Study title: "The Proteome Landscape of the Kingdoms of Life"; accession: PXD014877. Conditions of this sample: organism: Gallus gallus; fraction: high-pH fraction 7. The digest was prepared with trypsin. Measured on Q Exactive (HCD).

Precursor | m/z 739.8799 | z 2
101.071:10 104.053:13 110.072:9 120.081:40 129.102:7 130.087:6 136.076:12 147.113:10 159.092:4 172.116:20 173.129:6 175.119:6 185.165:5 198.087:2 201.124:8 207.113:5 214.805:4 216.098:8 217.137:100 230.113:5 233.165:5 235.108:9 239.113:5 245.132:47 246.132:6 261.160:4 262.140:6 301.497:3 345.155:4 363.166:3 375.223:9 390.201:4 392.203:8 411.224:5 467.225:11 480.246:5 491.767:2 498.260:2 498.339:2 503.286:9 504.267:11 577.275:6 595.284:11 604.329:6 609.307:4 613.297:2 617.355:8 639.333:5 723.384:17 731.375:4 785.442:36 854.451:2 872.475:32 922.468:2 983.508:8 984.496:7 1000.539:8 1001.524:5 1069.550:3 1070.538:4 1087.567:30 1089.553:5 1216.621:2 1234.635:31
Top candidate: MIFSQSPALELDK
Chance of being right: 0.99
Chemical formula: C66H107N15O21S
Backbone bonds with an ion: 10 of 12
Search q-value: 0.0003
Ions assigned:
m/z 101.071: immonium Q
m/z 104.053: immonium M
m/z 120.081: immonium F
m/z 129.102: y1-H2O
m/z 130.087: y1-NH3
m/z 147.113: y1
m/z 198.087: internal SQ-H2O
m/z 207.113: internal FS-CO
m/z 216.098: internal SQ
m/z 217.137: a2
m/z 233.165: internal IF-CO
m/z 235.108: internal FS
m/z 245.132: b2
m/z 261.160: internal IF
m/z 262.140: y2
m/z 345.155: internal FSQ-H2O
m/z 363.166: internal FSQ
m/z 375.223: y3
m/z 392.203: b3
m/z 411.224: internal PALE
m/z 491.767: y9-H2O++
m/z 504.267: y4
m/z 609.307: y11-NH3++
m/z 617.355: y5
m/z 639.333: internal PALELD
m/z 731.375: p-NH3++
m/z 785.442: y7
m/z 872.475: y8
m/z 983.508: y9-NH3
m/z 1000.539: y9
m/z 1069.550: y10-H2O
m/z 1070.538: y10-NH3
m/z 1087.567: y10
m/z 1216.621: y11-H2O
m/z 1234.635: y11